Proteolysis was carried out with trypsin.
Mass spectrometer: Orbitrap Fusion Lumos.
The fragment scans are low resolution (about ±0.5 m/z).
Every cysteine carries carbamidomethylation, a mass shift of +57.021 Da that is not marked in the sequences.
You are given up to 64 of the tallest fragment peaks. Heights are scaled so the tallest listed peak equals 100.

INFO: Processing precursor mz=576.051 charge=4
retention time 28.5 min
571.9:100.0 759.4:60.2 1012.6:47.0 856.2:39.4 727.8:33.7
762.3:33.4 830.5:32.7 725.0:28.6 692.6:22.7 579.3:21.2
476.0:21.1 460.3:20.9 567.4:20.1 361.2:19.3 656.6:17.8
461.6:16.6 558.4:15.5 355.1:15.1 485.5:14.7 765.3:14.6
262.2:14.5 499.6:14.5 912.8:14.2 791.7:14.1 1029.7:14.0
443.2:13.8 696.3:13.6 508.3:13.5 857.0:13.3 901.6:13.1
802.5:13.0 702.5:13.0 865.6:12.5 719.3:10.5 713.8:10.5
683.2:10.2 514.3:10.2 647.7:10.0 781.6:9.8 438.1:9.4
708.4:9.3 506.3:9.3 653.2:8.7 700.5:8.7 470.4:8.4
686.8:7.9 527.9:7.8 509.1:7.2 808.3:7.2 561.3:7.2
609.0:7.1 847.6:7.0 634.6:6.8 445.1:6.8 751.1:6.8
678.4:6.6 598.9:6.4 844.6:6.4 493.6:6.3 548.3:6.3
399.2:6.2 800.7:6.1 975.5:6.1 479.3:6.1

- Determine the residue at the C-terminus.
  Lysine, i.e. K.

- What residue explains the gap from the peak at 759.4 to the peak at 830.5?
  They sit 71.1 apart, and that matches alanine (A) (residue mass 71.0).

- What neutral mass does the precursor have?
  2300.175 Da, which is the difference m/z − 1.00728 multiplied by 4.

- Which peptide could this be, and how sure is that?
  QSEFNRGPLKGDAAAGELVVDK
Estimated confidence: 99%

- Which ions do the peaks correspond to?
  262.2	y2+
361.2	y3+
460.3	y4+
571.9	precursor-H2O++++
579.3	b10++
598.9	b11-H2O++
696.3	y20+++
702.5	y6+
759.4	y7+
762.3	b6+
830.5	y8+
856.2	b17-H2O++
901.6	y9+
1012.6	b9-NH3+
1029.7	b9+

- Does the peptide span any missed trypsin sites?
  2, on the C-terminal side of R6 and K10.

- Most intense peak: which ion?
  The peak at m/z 571.9 is precursor-H2O++++: the whole peptide after loss of water.